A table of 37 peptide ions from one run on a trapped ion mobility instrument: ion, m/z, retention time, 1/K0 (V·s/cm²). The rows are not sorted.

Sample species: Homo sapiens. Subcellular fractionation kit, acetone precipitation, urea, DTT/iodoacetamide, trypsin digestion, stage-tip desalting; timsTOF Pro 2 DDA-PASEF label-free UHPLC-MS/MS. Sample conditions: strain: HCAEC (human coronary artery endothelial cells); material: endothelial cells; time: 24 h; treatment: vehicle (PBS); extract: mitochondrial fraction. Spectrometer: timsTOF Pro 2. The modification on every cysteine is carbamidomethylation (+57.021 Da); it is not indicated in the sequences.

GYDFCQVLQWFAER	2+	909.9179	52.3	1.084
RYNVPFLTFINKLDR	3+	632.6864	44.1	0.907
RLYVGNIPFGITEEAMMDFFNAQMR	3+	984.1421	53.2	1.010
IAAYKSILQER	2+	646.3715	18.5	1.000
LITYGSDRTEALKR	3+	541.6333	12.9	0.830
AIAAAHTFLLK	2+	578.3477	22.9	0.922
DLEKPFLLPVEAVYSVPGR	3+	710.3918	48.7	0.987
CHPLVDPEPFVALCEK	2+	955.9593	36.2	1.145
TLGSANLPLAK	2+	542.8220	23.5	0.875
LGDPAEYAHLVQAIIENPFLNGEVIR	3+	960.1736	53.5	1.002
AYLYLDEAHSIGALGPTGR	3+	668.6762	36.1	0.872
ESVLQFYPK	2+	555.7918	29.7	0.867
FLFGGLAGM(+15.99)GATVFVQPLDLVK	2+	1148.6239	52.8	1.288
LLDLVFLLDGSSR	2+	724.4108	52.0	0.995
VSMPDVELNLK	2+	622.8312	35.5	0.920
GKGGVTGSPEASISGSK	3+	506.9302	9.3	0.760
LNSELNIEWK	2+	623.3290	50.5	0.977
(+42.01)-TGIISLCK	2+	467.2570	20.6	0.805
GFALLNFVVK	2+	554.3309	48.2	0.869
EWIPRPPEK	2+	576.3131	17.7	0.886
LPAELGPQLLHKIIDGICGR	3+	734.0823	31.5	0.897
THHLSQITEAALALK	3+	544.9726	23.9	0.836
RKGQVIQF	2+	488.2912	13.3	0.809
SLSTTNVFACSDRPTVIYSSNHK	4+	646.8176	26.5	0.890
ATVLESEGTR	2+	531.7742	10.4	0.823
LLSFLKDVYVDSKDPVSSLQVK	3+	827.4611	43.8	0.991
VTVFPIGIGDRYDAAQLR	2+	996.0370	39.7	1.235
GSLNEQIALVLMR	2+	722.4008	44.6	0.983
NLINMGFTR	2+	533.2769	30.5	0.834
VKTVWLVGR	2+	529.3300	20.7	0.857
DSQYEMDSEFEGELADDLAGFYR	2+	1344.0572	51.7	1.303
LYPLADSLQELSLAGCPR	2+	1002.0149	47.6	1.165
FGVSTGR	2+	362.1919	10.2	0.719
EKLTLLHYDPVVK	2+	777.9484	26.6	1.043
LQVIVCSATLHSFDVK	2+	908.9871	35.7	1.151
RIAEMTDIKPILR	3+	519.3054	24.7	0.847
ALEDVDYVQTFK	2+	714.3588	31.5	0.982